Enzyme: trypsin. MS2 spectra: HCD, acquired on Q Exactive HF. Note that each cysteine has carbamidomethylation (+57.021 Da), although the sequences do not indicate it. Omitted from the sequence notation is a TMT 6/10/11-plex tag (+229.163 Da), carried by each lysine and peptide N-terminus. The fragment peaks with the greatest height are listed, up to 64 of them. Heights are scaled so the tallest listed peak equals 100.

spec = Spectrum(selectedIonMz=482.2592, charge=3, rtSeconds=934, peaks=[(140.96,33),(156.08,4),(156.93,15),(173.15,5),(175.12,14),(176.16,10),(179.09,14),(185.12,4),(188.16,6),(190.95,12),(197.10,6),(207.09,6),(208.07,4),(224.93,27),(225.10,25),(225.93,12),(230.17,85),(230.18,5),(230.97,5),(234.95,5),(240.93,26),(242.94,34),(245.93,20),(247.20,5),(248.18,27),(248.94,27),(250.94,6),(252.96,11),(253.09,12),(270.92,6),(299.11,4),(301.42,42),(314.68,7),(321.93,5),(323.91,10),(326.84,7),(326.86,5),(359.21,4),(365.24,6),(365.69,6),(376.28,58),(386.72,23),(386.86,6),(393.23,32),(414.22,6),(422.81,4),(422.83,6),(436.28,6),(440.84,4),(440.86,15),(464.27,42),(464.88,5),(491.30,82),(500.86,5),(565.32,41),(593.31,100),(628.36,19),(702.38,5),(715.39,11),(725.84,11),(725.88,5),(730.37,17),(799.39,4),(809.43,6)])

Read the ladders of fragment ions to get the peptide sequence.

The precursor m/z of 482.2592 at charge 3+ translates to a neutral mass of 1443.756 Da.

y ions in order from the C-terminus, measured from water plus a proton (19.018):
y1 376.28: +357.26 = K(+229.16)
y2 491.30: +115.02 = D
y3 628.36: +137.06 = H
y4 715.39: +87.03 = S
Last y -> MH+ (whole peptide): 729.37 = a gap, not read here

From the N-terminus, the b series, with one proton (1.007) as its origin:
b1 393.23: +392.22 = Y with the terminal +229.16
b2 464.27: +71.04 = A
b3 593.31: +129.04 = E
b4 730.37: +137.06 = H

The peptide assignment is YAEHSHDK, for which the calculated mass is 1443.751 Da.

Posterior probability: 0.99
Peak identities: 376.28 = y1, 491.30 = y2, 628.36 = y3, 314.68 = y3^2+, 715.39 = y4, 393.23 = b1, 464.27 = b2, 593.31 = b3, 730.37 = b4, 365.69 = b4^2+, 799.39 = b5-H2O, 365.24 = a1, 436.28 = a2, 565.32 = a3, 702.38 = a4, 230.17 = cleaved tag